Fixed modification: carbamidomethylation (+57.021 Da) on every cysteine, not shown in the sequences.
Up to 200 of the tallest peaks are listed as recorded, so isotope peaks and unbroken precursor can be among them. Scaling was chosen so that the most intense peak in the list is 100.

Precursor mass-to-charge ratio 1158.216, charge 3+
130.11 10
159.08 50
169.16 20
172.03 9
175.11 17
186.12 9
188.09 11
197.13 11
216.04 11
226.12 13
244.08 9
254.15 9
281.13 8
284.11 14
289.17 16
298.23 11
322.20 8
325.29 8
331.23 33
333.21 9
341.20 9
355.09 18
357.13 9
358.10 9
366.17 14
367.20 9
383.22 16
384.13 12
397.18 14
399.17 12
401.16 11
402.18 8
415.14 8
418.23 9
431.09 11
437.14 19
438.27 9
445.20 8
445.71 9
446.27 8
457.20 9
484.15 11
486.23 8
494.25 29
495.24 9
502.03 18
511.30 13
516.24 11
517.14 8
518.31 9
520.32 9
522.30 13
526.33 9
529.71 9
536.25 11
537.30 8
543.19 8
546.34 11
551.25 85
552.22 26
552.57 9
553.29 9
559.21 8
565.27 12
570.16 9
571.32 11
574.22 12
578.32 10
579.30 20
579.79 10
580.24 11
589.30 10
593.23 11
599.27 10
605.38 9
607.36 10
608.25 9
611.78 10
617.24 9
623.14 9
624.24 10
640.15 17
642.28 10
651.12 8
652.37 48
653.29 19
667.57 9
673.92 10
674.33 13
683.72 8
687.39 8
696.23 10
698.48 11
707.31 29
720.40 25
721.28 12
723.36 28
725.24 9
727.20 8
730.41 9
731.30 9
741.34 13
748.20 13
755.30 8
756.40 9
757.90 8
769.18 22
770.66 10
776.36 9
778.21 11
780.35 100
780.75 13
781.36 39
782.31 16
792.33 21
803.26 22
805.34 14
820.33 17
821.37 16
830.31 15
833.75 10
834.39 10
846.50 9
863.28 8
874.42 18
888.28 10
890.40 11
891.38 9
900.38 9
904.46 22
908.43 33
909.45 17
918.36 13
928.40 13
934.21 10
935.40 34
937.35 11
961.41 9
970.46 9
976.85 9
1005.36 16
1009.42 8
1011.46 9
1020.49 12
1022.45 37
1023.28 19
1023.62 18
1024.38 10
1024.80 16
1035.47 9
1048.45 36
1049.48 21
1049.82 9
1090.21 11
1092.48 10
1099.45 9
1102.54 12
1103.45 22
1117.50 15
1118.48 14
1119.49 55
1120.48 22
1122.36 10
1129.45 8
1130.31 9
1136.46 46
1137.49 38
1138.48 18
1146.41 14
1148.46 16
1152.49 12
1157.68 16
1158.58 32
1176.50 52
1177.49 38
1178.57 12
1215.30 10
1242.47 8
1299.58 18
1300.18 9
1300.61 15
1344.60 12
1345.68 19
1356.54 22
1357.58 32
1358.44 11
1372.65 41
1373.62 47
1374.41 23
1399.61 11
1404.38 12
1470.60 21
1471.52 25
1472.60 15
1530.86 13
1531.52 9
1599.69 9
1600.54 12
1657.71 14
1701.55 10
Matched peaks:
* 159.08 = W immonium
* 175.11 = y1
* 188.09 = a2
* 216.04 = b2
* 331.23 = y3
* 494.25 = y4
* 495.24 = y4 13C
* 551.25 = y5
* 570.16 = b5
* 652.37 = y6
* 653.29 = y6 13C
* 707.31 = b6
* 723.36 = y7
* 780.35 = y8
* 820.33 = b7
* 890.40 = y9-H2O
* 908.43 = y9
* 909.45 = y9 13C
* 918.36 = b8-NH3
* 935.40 = b8
* 1022.45 = y10
* 1023.28 = y10 13C
* 1048.45 = b9
* 1049.48 = b9 13C
* 1119.49 = b10
* 1120.48 = b10 13C
* 1136.46 = y11
* 1137.49 = y11 13C
* 1176.50 = b11
* 1299.58 = y12
* 1356.54 = y13
* 1372.65 = b13
* 1470.60 = y14
* 1599.69 = y15
* 1657.71 = b15
What it could be:
  NTPWAHLDIAGPVWVDTENGYNNQGATGYGVR [98%]
Molecular formula: C154H222N44O49
Explained intensity: 34%
Cleavages seen: 24 of 31
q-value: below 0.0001
Protein: Probable cytosol aminopeptidase (pepA, Q11A96)
Taxon: Trichodesmium erythraeum

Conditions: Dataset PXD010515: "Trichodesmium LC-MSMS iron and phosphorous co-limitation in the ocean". The sample comes from Trichodesmium erythraeum IMS101. Sample conditions: strain: IMS101. Proteins were proteolysed with trypsin. What were the spectra measured on? Orbitrap Fusion. Expect fragment mass errors of up to 0.5 m/z.